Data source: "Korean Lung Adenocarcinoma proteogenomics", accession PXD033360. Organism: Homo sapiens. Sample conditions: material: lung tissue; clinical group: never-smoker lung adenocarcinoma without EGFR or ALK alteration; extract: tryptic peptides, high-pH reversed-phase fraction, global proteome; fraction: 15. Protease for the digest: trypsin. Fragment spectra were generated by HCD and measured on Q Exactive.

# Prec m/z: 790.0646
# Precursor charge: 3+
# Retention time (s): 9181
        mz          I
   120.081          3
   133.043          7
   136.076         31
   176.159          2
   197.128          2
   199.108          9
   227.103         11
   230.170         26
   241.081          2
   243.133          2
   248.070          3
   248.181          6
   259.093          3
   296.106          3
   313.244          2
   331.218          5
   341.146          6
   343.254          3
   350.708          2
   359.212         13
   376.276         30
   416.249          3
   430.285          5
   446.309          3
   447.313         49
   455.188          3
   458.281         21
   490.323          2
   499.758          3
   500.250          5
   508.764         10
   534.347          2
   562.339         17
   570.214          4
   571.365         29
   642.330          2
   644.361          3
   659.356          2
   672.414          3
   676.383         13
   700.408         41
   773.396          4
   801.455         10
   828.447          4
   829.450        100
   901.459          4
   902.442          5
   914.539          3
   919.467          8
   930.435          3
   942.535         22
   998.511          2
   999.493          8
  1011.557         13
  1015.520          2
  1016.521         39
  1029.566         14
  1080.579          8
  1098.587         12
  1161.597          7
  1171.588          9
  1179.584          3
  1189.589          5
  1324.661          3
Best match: [+229.1629]-EVLEEISC[+57.0215]YPENNDAK[+229.1629] [99%]
PTMs: a TMT 6/10/11-plex tag on the N-terminus, carbamidomethylation on C8 and a TMT 6/10/11-plex tag on K16 | Calculated mass: 2367.1670 Da | Precursor error: +2.1 ppm | Explained intensity: 90% | Bond coverage: 14 of 15 | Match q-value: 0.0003 | Protein match: Peripheral plasma membrane protein CASK (CASK, O14936) | Residues: 411-426 | Taxon: Homo sapiens
Matched peaks: immonium C(cam) at 133.04; immonium Y at 136.08; int. PE-CO at 199.11; int. PE at 227.10; cleaved tag at 230.17; int. EE-H2O at 241.08; int. LE at 243.13; int. SC[+57.0215] at 248.07; int. EE at 259.09; a1 at 331.22; int. PEN at 341.15; b1 at 359.21; y1 at 376.28; a2 at 430.29; y2 at 447.31; int. PENN at 455.19; b2 at 458.28; y7-H2O²⁺ at 499.76; y7-NH3²⁺ at 500.25; y7²⁺ at 508.76; y3 at 562.34; int. PENND at 570.21; b3 at 571.37; y4-NH3 at 659.36; a4 at 672.41; y4 at 676.38; b4 at 700.41; y5-NH3 at 773.40; a5 at 801.46; b5 at 829.45; y6-H2O at 901.46; y6-NH3 at 902.44; a6 at 914.54; y6 at 919.47; b6 at 942.54; y7-H2O at 998.51; y7-NH3 at 999.49; b7-H2O at 1011.56; y7 at 1016.52; b7 at 1029.57; a8 at 1161.60; b8-H2O at 1171.59; y8 at 1179.58; b8 at 1189.59